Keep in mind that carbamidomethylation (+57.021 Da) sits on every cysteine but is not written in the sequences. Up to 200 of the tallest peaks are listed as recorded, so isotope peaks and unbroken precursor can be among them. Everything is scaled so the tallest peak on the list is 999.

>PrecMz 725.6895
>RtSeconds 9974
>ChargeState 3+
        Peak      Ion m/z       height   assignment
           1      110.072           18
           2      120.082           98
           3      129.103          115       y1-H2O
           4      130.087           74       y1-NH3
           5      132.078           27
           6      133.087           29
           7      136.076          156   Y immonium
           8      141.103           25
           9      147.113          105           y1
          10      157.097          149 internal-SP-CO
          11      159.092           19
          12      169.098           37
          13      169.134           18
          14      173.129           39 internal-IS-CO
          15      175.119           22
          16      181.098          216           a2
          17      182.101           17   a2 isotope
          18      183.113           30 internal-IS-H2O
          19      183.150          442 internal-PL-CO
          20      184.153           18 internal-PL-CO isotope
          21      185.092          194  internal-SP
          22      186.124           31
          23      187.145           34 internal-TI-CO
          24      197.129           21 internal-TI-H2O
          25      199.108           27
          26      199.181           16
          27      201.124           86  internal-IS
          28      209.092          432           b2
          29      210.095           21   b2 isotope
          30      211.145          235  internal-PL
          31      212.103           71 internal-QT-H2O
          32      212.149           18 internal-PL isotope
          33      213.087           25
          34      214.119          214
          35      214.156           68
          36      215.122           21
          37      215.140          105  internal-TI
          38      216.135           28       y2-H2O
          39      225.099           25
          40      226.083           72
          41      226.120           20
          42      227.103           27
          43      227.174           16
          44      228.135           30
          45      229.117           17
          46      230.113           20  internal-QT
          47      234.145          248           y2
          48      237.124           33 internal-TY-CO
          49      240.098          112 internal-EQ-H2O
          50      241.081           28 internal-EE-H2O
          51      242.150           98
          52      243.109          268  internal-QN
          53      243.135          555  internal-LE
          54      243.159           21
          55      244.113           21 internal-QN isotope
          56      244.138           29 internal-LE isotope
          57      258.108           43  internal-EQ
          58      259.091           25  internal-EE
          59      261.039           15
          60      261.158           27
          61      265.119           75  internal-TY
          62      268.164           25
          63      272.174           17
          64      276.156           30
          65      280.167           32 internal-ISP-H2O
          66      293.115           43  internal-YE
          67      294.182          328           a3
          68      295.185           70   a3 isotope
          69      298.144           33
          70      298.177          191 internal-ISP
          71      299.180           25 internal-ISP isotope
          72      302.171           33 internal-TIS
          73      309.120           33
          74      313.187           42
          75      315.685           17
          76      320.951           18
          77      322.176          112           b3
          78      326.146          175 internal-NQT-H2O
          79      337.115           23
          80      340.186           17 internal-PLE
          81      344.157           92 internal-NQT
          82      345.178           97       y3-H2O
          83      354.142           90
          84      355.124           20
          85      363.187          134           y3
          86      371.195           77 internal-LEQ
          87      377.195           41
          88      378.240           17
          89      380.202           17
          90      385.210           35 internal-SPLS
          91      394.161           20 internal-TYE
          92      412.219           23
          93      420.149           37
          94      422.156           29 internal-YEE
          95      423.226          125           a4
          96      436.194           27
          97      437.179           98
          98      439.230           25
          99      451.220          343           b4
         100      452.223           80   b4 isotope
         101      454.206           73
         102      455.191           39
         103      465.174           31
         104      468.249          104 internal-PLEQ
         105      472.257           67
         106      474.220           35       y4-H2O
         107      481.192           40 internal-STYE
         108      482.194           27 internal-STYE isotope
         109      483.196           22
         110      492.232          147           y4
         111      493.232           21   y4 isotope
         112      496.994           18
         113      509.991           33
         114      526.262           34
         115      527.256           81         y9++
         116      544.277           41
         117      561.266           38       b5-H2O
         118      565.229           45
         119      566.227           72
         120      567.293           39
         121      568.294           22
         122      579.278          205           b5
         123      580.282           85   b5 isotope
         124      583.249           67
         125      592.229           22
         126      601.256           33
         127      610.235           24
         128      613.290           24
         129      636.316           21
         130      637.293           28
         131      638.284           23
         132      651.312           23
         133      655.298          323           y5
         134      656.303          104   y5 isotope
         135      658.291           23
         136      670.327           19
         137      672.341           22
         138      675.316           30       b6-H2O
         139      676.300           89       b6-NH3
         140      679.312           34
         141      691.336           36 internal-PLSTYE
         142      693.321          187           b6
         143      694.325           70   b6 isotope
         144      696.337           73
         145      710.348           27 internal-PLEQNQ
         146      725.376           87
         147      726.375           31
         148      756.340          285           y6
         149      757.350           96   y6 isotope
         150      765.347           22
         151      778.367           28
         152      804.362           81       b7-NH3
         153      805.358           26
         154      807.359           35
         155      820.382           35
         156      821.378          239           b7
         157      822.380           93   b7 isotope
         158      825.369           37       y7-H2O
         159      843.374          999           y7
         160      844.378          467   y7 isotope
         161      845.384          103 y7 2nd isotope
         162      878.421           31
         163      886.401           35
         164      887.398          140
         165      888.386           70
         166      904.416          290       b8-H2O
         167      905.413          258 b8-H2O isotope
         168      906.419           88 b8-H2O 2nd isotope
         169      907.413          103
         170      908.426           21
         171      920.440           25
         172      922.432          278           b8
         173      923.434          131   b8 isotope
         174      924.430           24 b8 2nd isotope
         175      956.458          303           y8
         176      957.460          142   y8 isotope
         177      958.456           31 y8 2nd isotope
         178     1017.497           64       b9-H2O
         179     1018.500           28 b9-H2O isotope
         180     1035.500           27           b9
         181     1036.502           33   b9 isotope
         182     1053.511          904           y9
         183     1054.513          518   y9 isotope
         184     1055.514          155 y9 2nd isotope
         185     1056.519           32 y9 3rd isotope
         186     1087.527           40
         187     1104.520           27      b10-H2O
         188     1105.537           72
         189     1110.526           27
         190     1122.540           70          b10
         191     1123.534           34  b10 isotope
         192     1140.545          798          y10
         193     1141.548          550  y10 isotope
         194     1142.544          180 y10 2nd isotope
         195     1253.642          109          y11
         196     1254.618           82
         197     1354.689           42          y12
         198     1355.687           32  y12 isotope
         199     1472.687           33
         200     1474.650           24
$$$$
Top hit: (-17.03)-QPLEQNQTISPLSTYEESK (99%)
Modified residues: cyclisation to pyroglutamate on the N-terminus | Calculated monoisotopic mass: 2174.0379 Da | Backbone bonds with an ion: 17 of 18 | Protein match: Zinc finger protein 148 (ZNF148, Q9UQR1) | Neutral mass: 2174.047 Da

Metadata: Sample organism: Homo sapiens. Recorded for this sample: strain: HEK293T; material: cells; method: Q Exactive, data-dependent MS/MS. Proteolysis was carried out with trypsin. Precursor fragmentation: HCD.